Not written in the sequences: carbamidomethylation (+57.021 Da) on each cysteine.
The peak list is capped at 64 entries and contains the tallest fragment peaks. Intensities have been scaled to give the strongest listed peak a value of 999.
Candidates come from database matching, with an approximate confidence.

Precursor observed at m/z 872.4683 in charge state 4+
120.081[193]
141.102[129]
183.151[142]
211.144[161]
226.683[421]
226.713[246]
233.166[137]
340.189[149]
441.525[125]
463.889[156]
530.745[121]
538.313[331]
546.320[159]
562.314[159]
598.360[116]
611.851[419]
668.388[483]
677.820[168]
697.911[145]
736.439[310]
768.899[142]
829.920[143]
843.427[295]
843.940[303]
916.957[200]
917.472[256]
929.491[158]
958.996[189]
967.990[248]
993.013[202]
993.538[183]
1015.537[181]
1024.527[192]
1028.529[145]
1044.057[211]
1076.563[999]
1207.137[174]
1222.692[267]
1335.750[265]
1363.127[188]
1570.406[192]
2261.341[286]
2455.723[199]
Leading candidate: KKGPEPVPLEFIPAQGLLGRPGELCAQHFTLS
Estimated confidence: 60%
Not ruled out: -
Precursor neutral mass: 3485.844 Da
Annotation: y20 2+ at 1076.563; b12 2+ at 668.388; b11 2+ at 611.851; b10 2+ at 538.313; b7 at 736.439; y15 2+ at 843.427; b11 at 1222.692; b12 at 1335.750; immonium F at 120.081; internal-PLE at 340.189

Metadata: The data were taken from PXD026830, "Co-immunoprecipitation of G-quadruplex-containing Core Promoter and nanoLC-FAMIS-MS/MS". The sample analysed here came from Homo sapiens. Sample details: strain: HEK293T; material: nuclear extract; extract: pull-down with biotinylated G4-containing core promoter DNA; treatment: vehicle (DMSO). Digestion enzyme: trypsin. Precursors were fragmented using HCD; instrument: Orbitrap Exploris 480.